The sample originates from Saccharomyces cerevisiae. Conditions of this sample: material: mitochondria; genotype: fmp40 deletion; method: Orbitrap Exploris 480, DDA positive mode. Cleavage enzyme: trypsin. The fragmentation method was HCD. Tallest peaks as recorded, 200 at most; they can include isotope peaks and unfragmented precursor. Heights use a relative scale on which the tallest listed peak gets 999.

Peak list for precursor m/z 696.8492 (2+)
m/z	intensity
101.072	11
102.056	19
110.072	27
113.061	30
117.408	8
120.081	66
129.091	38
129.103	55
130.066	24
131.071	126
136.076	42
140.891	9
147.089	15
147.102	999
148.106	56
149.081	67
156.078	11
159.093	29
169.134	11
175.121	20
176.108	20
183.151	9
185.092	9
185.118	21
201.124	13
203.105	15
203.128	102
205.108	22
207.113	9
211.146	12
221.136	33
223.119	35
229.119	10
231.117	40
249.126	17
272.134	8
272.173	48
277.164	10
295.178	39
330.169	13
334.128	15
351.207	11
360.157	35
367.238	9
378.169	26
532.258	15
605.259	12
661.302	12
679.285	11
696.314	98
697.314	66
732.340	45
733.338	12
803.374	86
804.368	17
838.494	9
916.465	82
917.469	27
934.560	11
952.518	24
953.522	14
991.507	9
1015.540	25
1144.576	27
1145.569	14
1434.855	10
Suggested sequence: FTEVLAAEMEPR
Est. probability: 99%
Modified residues: none
Error: +6.0 ppm
Intensity explained: 21%
Cleavages seen: 9 of 11
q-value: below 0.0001
Organism: Saccharomyces cerevisiae
Neutral mass: 1391.684 Da
Stretches of unproven order: F1-T2, M9-E10
Ions assigned:
175.12  y_1
272.17  y_2
532.26  y_4
661.30  y_5
732.34  y_6
803.37  y_7
916.47  y_8
1015.54  y_9
1144.58  y_10
249.13  b_2
378.17  b_3
231.12  b_2-H2O
360.16  b_3-H2O
330.17  TEV internal
102.06  Imm-E
120.08  Imm-F
733.34  y_6 M+1
917.47  y_8 M+1